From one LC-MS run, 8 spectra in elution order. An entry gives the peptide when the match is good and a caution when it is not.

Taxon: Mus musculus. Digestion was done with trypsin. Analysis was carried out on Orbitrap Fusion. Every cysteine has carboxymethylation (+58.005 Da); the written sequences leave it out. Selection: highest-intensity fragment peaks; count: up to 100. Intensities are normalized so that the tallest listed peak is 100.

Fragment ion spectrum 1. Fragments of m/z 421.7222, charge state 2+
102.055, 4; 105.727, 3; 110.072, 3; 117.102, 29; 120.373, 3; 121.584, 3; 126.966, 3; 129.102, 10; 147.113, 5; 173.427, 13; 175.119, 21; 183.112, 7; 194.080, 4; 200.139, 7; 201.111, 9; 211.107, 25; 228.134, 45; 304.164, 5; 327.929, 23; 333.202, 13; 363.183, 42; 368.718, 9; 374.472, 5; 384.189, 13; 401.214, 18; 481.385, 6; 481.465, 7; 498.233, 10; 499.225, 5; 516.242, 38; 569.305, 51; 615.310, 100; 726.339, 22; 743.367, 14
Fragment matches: imm(E) 102.055; y1 175.119; a2 200.139; b2-NH3 211.107; b2 228.134; y2 304.164; y6-H2O^2 363.183; y3-NH3 384.189; y3 401.214; y4-H2O 498.233; y4 516.242; y5 615.310; y6-NH3 726.339; y6 743.367
Suggested sequence: VQVS[+27.9949]PER, fairly confident
PTMs: formylation on S4 | Theoretical neutral mass: 841.4294 Da | Source protein: Basement membrane-specific heparan sulfate proteoglycan core protein (Hspg2, Q05793) | Protein positions: 1957-1963 | Observed mass: 841.430 Da

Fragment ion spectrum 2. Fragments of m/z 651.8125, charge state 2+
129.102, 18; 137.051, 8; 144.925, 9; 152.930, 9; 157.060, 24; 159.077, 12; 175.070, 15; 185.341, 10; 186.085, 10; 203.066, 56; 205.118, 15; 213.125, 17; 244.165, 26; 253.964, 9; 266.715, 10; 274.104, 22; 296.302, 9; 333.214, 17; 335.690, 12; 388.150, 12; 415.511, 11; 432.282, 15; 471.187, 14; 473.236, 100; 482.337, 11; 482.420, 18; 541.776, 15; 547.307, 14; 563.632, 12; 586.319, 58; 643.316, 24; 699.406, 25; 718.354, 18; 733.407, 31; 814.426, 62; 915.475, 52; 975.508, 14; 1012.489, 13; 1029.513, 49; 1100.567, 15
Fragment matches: y1-H2O 129.102; a2 175.070; internal-AN 186.085; b2 203.066; y2 244.165; b3 274.104; b4 388.150; b5-H2O 471.187; y5 473.236; y11-H2O^2 541.776; y6 586.319; y7 699.406; y8 814.426; y9 915.475; y10-NH3 1012.489; y10 1029.513; y11 1100.567
Suggested sequence: SDANTDLIGGS[+27.9949]PK, fairly confident
PTMs: formylation on S11 | Theoretical neutral mass: 1301.6099 Da | Source protein: Monocarboxylate transporter 1 (Slc16a1, P53986) | Protein positions: 220-232 | Observed mass: 1301.610 Da

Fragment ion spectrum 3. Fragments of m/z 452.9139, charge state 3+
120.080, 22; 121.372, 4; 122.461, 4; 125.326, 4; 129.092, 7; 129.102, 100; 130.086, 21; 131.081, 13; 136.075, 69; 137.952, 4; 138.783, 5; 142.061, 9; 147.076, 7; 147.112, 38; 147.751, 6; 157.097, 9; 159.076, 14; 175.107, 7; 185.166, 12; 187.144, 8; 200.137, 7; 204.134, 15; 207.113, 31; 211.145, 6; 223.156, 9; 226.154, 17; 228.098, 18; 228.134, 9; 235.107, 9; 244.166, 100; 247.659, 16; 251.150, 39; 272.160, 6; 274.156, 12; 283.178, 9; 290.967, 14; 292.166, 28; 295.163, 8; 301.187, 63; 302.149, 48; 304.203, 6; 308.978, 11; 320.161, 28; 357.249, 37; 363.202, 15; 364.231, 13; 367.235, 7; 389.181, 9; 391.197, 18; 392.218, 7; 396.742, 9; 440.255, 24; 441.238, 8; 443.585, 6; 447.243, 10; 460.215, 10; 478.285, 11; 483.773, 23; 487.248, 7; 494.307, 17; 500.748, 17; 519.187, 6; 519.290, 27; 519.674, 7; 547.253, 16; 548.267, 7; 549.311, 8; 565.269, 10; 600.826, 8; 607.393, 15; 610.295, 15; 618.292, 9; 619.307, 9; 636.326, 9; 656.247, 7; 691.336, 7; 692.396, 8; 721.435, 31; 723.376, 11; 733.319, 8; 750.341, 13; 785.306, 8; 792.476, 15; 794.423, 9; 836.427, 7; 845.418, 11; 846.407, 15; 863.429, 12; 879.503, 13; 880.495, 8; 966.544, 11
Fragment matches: a1 129.102; y1-NH3 130.086; internal-AS-CO 131.081; imm(Y) 136.075; y1 147.112; b1 157.097; internal-AS 159.076; internal-YA-CO 207.113; internal-LP 211.145; internal-LH-CO 223.156; y2-H2O 226.154; internal-NL 228.134; internal-YA 235.107; y2 244.166; y4^2 247.659; internal-LH 251.150; a2 292.166; b2-H2O 302.149; y5^2 304.203; b2 320.161; y3 357.249; a3 363.202; b3 391.197; y7^2 396.742; y8^2 440.255; precursor-NH3^3 447.243; b4-H2O 460.215; y9^2 483.773; y4 494.307; b9^2 500.748; y10^2 519.290; b5-H2O 547.253; b5 565.269; y11^2 600.826; y5 607.393; b6-H2O 618.292; y6 721.435; b7-NH3 733.319; b7 750.341; y7 792.476; b8-H2O 845.418; b8-NH3 846.407; b8 863.429; y8 879.503; y9 966.544
Suggested sequence: [+27.9949]-KYASSANLHLPK, fairly confident
PTMs: formylation on the N-terminus | Theoretical neutral mass: 1355.7197 Da | Source protein: Alpha-1-antiproteinase (SERPINA1, P34955) | Protein positions: 301-312 | Observed mass: 1355.720 Da

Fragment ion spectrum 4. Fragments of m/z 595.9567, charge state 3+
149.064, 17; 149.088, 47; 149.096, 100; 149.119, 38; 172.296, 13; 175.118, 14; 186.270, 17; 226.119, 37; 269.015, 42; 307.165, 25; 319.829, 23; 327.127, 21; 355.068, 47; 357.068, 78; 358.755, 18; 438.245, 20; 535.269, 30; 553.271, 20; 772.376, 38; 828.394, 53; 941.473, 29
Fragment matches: b2-H2O 226.119; internal-PDN 327.127; y4 438.245; y9^2 535.269; y5 553.271; y7 828.394; y8 941.473
Suggested sequence: DKPDNFQLFQS[+27.9949]PHGK, tentative
Observed mass: 1784.848 Da

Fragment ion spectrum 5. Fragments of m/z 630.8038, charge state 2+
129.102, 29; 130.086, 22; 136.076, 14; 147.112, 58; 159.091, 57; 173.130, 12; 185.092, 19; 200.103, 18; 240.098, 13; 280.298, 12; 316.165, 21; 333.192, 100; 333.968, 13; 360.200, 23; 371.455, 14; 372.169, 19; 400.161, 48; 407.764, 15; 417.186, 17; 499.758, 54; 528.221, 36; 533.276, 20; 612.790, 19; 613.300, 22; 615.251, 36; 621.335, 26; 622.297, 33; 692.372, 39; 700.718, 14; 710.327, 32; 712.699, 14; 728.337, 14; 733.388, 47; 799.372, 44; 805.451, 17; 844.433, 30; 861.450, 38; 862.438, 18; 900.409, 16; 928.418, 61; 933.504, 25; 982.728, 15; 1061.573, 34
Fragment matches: y1-H2O 129.102; y1-NH3 130.086; y1 147.112; imm(W) 159.091; y2-NH3 316.165; y2 333.192; a3 372.169; b3 400.161; y8^2 499.758; b4 528.221; y4 533.276; b5 615.251; precursor-NH3^2 622.297; b6-H2O 710.327; b6 728.337; y6 733.388; b7 799.372; y7 861.450; b8 928.418
Suggested sequence: [+27.9949]-SFHQSLAEWK, fairly confident / S[+27.9949]FHQSLAEWK, doubtful
Too few site-determining ions to place the modification firmly.
PTMs: formylation on the N-terminus | Theoretical neutral mass: 1259.5935 Da | Source protein: Sodium/potassium-transporting ATPase subunit beta-3 (Atp1b3, P97370) | Protein positions: 8-17 | Observed mass: 1259.593 Da

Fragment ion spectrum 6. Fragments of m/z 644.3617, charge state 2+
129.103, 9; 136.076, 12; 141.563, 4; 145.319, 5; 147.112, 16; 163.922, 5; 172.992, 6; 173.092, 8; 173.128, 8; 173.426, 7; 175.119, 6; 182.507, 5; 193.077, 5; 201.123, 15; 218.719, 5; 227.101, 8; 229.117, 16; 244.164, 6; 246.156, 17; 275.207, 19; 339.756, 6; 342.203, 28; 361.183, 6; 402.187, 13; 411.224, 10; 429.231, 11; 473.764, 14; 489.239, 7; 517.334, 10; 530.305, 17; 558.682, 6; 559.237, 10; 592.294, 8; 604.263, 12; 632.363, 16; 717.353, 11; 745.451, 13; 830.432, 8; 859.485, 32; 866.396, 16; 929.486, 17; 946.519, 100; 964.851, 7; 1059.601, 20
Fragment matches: y1-H2O 129.103; y1 147.112; a2 201.123; b2 229.117; y2 275.207; b3 342.203; b4-H2O 411.224; b4 429.231; y8^2 473.764; y4 517.334; y9^2 530.305; y5 632.363; y6 745.451; y7 859.485; y8-NH3 929.486; y8 946.519; y9 1059.601
Suggested sequence: [+27.9949]-SLLSNLDEIKK, leaning / S[+27.9949]LLSNLDEIKK, doubtful
Too few site-determining ions to place the modification firmly.
Source protein: Programmed cell death 6-interacting protein (Pdcd6ip, Q9WU78) | Protein positions: 554-564 | Observed mass: 1286.709 Da

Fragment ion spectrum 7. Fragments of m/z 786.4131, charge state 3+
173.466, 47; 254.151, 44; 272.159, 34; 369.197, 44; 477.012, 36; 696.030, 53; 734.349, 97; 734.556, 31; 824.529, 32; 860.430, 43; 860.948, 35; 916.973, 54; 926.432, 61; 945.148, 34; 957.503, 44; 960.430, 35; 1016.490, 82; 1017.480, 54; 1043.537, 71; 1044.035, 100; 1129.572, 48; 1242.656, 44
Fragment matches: b3-H2O 254.151; b3 272.159; y3 369.197; y18^3 696.030; y14^2 860.430; y15^2 916.973; y16-H2O^2 957.503; y8 1016.490; y18^2 1043.537; y18^2 isotope 1044.035; y9 1129.572; y10 1242.656
Suggested sequence: GLTPGVIYEGQLIS[+27.9949]IQQYGHR, doubtful
Observed mass: 2356.217 Da

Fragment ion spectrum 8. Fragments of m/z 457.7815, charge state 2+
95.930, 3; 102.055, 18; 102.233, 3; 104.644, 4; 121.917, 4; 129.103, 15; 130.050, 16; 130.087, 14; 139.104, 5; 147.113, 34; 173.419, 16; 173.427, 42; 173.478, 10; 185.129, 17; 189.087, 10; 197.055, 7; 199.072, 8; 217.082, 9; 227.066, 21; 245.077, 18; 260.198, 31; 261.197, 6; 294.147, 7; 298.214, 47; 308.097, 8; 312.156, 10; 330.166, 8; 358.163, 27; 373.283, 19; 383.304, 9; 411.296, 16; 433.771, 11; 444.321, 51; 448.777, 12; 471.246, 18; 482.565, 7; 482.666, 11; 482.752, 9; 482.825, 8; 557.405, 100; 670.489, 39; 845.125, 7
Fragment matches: imm(E) 102.055; y1-H2O 129.103; y1-NH3 130.087; y1 147.113; internal-LA 185.129; a2 217.082; b2-H2O 227.066; b2 245.077; y2 260.198; internal-ILA 298.214; a3 330.166; b3 358.163; y3 373.283; internal-ILAL 411.296; y4 444.321; precursor-H2O^2 448.777; b4 471.246; y5 557.405; y6 670.489
Suggested sequence: [+27.9949]-SEILALLK, leaning / S[+27.9949]EILALLK, doubtful
Too few site-determining ions to place the modification firmly.
Observed mass: 913.548 Da